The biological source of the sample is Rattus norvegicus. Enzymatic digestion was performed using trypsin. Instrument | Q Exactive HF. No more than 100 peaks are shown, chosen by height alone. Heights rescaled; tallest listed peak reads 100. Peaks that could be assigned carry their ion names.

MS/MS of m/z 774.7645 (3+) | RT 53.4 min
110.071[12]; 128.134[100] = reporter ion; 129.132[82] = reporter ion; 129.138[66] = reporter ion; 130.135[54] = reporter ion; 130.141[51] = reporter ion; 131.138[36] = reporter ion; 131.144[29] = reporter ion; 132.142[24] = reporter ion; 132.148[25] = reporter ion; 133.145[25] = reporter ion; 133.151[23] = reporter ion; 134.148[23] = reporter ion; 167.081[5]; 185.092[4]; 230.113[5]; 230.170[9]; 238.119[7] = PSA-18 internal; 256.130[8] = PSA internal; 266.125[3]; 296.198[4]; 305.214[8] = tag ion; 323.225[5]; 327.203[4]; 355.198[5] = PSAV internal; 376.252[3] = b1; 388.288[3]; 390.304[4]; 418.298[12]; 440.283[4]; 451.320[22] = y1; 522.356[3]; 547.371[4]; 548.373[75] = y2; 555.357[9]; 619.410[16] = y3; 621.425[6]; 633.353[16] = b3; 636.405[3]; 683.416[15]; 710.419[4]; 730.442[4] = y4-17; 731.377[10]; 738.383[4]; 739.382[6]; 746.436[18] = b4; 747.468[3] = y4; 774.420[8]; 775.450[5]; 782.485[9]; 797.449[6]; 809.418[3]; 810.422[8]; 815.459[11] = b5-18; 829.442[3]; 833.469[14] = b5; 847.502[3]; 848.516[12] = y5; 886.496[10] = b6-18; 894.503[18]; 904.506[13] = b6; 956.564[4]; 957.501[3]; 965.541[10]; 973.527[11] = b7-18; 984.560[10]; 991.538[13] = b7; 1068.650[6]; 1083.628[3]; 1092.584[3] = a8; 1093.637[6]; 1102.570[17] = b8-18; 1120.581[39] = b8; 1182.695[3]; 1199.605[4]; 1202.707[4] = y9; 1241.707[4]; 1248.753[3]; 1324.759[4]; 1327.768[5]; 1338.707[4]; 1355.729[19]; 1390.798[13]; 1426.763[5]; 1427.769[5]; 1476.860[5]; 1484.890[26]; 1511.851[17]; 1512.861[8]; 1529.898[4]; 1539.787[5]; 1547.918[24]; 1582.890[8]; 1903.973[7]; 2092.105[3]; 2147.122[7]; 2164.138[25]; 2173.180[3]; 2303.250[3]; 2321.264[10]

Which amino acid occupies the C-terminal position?
Lysine (K).

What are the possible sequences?
1) [+304.2071]-AEQLSASEPSAVTQAPK[+304.2071] [0.99]